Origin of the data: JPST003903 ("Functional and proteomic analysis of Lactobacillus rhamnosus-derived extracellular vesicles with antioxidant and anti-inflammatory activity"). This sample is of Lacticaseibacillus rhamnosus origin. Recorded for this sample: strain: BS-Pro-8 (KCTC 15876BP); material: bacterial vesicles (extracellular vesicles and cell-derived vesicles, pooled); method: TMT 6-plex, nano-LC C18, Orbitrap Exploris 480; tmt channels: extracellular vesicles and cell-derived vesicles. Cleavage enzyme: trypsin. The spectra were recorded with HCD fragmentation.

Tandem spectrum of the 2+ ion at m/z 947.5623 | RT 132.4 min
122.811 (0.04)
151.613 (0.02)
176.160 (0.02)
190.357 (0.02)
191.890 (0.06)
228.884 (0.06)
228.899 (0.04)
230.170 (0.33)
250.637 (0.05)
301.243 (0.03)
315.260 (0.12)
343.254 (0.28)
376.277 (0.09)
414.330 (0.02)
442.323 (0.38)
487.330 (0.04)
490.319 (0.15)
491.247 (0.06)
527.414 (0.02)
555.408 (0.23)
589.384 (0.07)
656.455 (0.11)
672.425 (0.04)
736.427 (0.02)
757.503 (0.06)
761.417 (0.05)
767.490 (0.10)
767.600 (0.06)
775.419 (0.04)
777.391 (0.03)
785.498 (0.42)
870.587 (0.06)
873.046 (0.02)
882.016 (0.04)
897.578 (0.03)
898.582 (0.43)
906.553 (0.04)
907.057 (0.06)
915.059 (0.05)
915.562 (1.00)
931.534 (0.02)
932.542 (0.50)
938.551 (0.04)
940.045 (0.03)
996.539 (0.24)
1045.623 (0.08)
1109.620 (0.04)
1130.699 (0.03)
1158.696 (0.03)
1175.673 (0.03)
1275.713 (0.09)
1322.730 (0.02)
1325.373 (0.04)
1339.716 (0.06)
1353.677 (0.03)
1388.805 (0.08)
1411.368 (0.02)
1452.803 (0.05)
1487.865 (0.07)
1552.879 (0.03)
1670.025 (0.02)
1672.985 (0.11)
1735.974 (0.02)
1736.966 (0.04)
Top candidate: (tmt)-IVITEIPYM(ox)VNK(tmt) (firm, 99%)
Calculated monoisotopic mass: 1893.1051 Da
Precursor error: +2.6 ppm
Matched intensity: 81%
Backbone bonds with an ion: 10 of 11
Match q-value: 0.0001
Protein's organism: Lacticaseibacillus rhamnosus
Measured neutral mass: 1893.110 Da
Residues the ladder does not order: P7-Y8
Peak labels:
* 376.277 = y1
* 490.319 = y2
* 589.384 = y3
* 736.427 = y4
* 996.539 = y6
* 1109.620 = y7
* 1339.716 = y9
* 1452.803 = y10
* 343.254 = b1
* 442.323 = b2
* 555.408 = b3
* 656.455 = b4
* 785.498 = b5
* 898.582 = b6
* 1158.696 = b8
* 672.425 = y4-CH4SO
* 932.542 = y6-CH4SO
* 1045.623 = y7-CH4SO
* 1275.713 = y9-CH4SO
* 1388.805 = y10-CH4SO
* 1487.865 = y11-CH4SO
* 767.490 = b5-H2O
* 315.260 = a1
* 414.330 = a2
* 527.414 = a3
* 757.503 = a5
* 870.587 = a6
* 1130.699 = a8
* 915.562 = parent-CH4SO++
* 938.551 = parent-H2O++
* 230.170 = cleaved tag